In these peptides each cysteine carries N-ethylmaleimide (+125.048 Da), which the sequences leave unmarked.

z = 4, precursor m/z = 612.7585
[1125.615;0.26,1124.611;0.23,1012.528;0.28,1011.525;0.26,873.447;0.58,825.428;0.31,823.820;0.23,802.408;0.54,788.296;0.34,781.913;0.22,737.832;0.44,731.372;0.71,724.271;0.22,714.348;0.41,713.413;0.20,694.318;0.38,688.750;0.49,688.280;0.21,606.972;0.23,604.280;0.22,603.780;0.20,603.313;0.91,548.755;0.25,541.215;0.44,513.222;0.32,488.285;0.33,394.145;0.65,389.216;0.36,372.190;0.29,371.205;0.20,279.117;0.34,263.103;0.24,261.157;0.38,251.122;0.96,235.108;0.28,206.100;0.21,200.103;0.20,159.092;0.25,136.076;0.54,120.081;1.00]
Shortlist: unassigned
Neutral mass: 2447.005 Da

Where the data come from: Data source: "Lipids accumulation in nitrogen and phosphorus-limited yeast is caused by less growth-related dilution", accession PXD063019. The study's record names Yarrowia lipolytica and Rhodotorula toruloides. Conditions of this sample: strain: IFO0880; material: cells; method: label-free data-dependent acquisition, Orbitrap Fusion Lumos. Digestion of the proteins employed trypsin. Fragmented by HCD.